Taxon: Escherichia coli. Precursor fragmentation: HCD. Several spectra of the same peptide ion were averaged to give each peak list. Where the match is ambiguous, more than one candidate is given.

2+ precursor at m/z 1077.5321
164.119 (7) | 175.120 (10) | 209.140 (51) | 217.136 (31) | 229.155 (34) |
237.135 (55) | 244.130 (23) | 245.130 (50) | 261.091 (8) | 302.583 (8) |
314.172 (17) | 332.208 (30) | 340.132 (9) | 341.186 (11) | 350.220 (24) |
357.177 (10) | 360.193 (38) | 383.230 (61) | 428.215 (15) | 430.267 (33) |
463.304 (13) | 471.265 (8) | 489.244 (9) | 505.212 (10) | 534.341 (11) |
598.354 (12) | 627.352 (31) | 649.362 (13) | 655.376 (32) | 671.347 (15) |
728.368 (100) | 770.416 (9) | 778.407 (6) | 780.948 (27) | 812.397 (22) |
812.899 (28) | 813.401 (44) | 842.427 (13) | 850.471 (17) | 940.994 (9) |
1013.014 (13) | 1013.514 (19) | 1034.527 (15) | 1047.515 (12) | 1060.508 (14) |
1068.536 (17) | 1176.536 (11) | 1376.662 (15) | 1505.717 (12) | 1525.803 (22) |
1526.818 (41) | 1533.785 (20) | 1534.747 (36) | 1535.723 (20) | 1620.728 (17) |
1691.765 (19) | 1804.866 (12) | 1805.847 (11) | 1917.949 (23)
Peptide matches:
1. HVLLADETVC[+305.0682]IGPAPSVK [0.99]
Mods: glutathionylation on C10
Calculated monoisotopic mass: 2153.0497 Da
Share of listed intensity explained: 35%
From protein: Biotin carboxylase (accC, P24182)
Position in protein: 41-58
Species: Escherichia coli
Stretches of unproven order: H1-V2, T8-V9, C10-I11, P13-A14, P15-K18
Assigned peaks:
164.119 (7) (?) | 175.120 (10) (?) | 209.140 (51) (a2) | 217.136 (31) (?) | 229.155 (34) (y2-17) |
237.135 (55) (b2) | 244.130 (23) (?) | 245.130 (50) (?) | 261.091 (8) (?) | 302.583 (8) (?) |
314.172 (17) (?) | 332.208 (30) (b3-18) | 340.132 (9) (?) | 341.186 (11) (?) | 350.220 (24) (b3) |
357.177 (10) (?) | 360.193 (38) (?) | 383.230 (61) (?) | 428.215 (15) (?) | 430.267 (33) (y4) |
463.304 (13) (b4) | 471.265 (8) (?) | 489.244 (9) (?) | 505.212 (10) (?) | 534.341 (11) (b5) |
598.354 (12) (y6) | 627.352 (31) (?) | 649.362 (13) (b6) | 655.376 (32) (y7) | 671.347 (15) (?) |
728.368 (100) (?) | 770.416 (9) (?) | 778.407 (6) (b7) | 780.948 (27) (?) | 812.397 (22) (?) |
812.899 (28) (?) | 813.401 (44) (?) | 842.427 (13) (?) | 850.471 (17) (?) | 940.994 (9) (?) |
1013.014 (13) (?) | 1013.514 (19) (?) | 1034.527 (15) (?) | 1047.515 (12) (?) | 1060.508 (14) (?) |
1068.536 (17) (precursor-18^2+) | 1176.536 (11) (y9) | 1376.662 (15) (y11) | 1505.717 (12) (y12) | 1525.803 (22) (?) |
1526.818 (41) (?) | 1533.785 (20) (?) | 1534.747 (36) (?) | 1535.723 (20) (?) | 1620.728 (17) (y13) |
1691.765 (19) (y14) | 1804.866 (12) (y15) | 1805.847 (11) (y15 isotope) | 1917.949 (23) (y16)